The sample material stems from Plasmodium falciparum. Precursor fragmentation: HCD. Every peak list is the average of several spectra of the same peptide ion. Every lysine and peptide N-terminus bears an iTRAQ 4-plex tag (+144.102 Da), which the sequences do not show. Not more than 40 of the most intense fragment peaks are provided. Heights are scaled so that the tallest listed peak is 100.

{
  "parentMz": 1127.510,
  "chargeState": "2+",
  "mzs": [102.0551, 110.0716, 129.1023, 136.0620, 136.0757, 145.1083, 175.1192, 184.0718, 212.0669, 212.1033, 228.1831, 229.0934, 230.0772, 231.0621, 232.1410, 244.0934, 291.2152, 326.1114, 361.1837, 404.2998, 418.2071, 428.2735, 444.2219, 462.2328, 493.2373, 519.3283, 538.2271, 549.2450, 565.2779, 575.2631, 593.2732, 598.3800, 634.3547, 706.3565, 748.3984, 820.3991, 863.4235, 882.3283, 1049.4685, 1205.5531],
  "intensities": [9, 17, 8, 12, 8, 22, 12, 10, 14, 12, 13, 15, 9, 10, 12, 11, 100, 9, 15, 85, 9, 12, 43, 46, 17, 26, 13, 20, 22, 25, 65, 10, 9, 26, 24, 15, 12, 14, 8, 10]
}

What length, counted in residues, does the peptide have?
The peptide is 17 residues long.

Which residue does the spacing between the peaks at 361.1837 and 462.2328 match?
A residue mass of 101.0477, that of threonine (T), matches the observed gap of 101.0491.

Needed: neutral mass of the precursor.
With 1.00728 as the proton mass, (m/z − 1.00728) × 2 = 2253.005 Da.

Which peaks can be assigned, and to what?
102.0551 = imm E | 145.1083 = intact tag | 229.0934 = internal-NN | 230.0772 = internal-ND | 231.0621 = internal-DD | 232.1410 = b1 | 291.2152 = y1 | 361.1837 = b2 | 404.2998 = y2 | 444.2219 = b3-H2O | 462.2328 = b3 | 519.3283 = y3 | 565.2779 = a4 | 575.2631 = b4-H2O | 593.2732 = b4 | 634.3547 = y4 | 706.3565 = b5 | 748.3984 = y5 | 820.3991 = b6 | 863.4235 = y6 | 1049.4685 = b8 | 1205.5531 = y9

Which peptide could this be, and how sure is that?
SETMINNDNNNDNDDIK
Probability correct: 99%

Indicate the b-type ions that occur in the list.
b1, b2, b3, b4, b5, b6 and b8.

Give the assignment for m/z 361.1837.
The annotation at m/z 361.1837 is b2, which stands for the first 2 residues (SE), charge 1+.

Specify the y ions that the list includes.
y1, y2, y3, y4, y5, y6 and y9.